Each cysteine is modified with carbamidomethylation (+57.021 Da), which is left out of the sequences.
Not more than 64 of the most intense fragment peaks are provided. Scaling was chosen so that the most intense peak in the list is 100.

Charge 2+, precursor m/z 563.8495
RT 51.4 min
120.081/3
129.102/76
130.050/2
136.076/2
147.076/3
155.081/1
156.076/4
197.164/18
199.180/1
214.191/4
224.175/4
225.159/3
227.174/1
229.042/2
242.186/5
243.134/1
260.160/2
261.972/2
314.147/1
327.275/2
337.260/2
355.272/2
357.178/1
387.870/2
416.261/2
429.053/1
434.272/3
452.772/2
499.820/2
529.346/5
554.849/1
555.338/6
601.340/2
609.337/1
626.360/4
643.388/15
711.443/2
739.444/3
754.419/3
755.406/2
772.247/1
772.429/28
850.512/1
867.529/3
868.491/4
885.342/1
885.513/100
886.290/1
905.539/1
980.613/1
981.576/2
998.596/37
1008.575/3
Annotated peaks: 147.076 -> y1+ +Q; 260.160 -> y2+ +L; 416.261 -> y3+ +R; 529.346 -> y4+ +L; 643.388 -> y5+ +N; 772.429 -> y6+ +E; 885.513 -> y7+ +L; 998.596 -> y8+ +I; 242.186 -> b2+ +KI; 355.272 -> b3+ +L; 711.443 -> b6+ +ENL; 434.272 -> b7++ +R; 130.050 -> y1-NH3+; 243.134 -> y2-NH3+; 626.360 -> y5-NH3+; 754.419 -> y6-H2O+; 755.406 -> y6-NH3+; 868.491 -> y7-NH3+; 981.576 -> y8-NH3+; 224.175 -> b2-H2O+; 225.159 -> b2-NH3+; 337.260 -> b3-H2O+; 850.512 -> b7-NH3+; 214.191 -> a2+; 327.275 -> a3+; 554.849 -> precursor-H2O++; 555.338 -> precursor-NH3++; 199.180 -> internal-IL-CO; 227.174 -> internal-IL; 357.178 -> internal-LEN
Candidate: KILENLRLQ
Reliability: 99%
Close rivals: none
Formula: C50H91N15O14 | Error: -2.3 ppm | Bond coverage: 8 of 8 | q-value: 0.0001 | Measured neutral mass: 1125.684 Da | Residues the ladder does not order: none

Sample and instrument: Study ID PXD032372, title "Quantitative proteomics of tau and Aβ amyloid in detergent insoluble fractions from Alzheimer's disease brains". Species of origin: Homo sapiens. Sample conditions: material: frontal cortex; clinical group: Alzheimer's disease. The enzyme used for digestion was Lys-N. How were the spectra acquired? On Orbitrap Eclipse, using HCD.